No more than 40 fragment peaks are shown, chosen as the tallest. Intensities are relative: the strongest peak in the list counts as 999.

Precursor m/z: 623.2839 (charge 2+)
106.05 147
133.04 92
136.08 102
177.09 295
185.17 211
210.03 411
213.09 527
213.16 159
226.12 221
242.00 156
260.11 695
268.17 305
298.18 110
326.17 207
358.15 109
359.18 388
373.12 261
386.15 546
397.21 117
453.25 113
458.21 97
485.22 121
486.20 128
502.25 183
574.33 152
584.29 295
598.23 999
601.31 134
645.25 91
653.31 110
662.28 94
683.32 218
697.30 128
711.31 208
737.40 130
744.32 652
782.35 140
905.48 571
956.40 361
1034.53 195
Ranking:
* VC(+57.02)VPQC(+57.02)PDIAS, probability 0.99
PTMs: carbamidomethylation on C2 and carbamidomethylation on C6
Theoretical neutral mass: 1244.5529 Da
Precursor error: +0.2 ppm
Source protein: Uncharacterized protein (ACA1_083920, L8GYL6)
Position in protein: 89-99
Termini: one end was not made by the enzyme
Explained peaks:
mz,ion
106.05,y1
133.04,immonium C(cam)
177.09,y2
260.11,b2
326.17,int. PDI
359.18,b3
373.12,int. C(+57.02)PD
386.15,int. PQC(+57.02)
397.21,int. PDIA
485.22,int. C(+57.02)VPQ
486.20,int. C(+57.02)PDI
502.25,y5
584.29,b5
598.23,int. PQC(+57.02)PD
662.28,y6
711.31,int. PQC(+57.02)PDI
744.32,b6
956.40,b8

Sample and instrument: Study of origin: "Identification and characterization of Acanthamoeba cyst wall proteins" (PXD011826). Species of origin: Acanthamoeba castellanii str. Neff. Conditions of this sample: strain: Neff; material: purified mature cyst walls. Proteins were cut into peptides with trypsin.